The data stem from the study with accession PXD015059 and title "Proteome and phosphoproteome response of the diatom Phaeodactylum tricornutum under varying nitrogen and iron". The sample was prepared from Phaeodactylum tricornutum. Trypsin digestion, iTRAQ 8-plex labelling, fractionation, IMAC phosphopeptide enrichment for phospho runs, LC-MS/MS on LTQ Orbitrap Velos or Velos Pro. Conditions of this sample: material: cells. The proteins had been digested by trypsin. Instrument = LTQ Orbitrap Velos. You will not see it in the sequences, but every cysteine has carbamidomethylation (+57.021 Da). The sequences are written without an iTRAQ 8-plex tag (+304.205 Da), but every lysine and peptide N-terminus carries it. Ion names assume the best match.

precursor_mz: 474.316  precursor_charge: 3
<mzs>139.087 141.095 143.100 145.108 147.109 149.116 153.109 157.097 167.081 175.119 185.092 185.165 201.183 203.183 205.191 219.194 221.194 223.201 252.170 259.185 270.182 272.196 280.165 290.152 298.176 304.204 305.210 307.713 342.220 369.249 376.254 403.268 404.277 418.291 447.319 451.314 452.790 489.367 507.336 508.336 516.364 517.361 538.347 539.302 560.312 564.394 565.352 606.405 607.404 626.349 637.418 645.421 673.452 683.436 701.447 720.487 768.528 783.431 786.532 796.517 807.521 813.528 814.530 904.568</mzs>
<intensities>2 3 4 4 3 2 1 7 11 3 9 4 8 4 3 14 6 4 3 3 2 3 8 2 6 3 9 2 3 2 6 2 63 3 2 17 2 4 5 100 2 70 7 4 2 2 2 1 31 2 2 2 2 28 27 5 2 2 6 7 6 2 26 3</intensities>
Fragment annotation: 508.336: y2+, 517.361: b2+, 404.277: b1+, 607.404: y3+, 683.436: b4-H2O+, 701.447: b4+, 814.530: b5+, 451.314: y1+, 167.081: internal PS-H2O, 305.210: whole tag, 185.092: internal PS, 280.165: internal IPS-H2O, 796.517: b5-H2O+, 157.097: internal VG, 298.176: internal IPS, 807.521: y5+, 786.532: a5+, 720.487: y4+, 489.367: a2+, 304.204: y3++, 904.568: y6+, 452.790: y6++, 673.452: a4+
Peptide matches:
* VIPSLVGK (99%)
Mods: only the fixed ones
Molecular formula: C52[13C]14H117N15[15N]2O16
Calculated monoisotopic mass: 1419.9275 Da
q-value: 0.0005
Protein match: Glyceraldehyde-3-phosphate dehydrogenase (GapC1, Q9M7R4)
Species: Phaeodactylum tricornutum
Neutral mass: 1419.926 Da
Residues the ladder does not order: none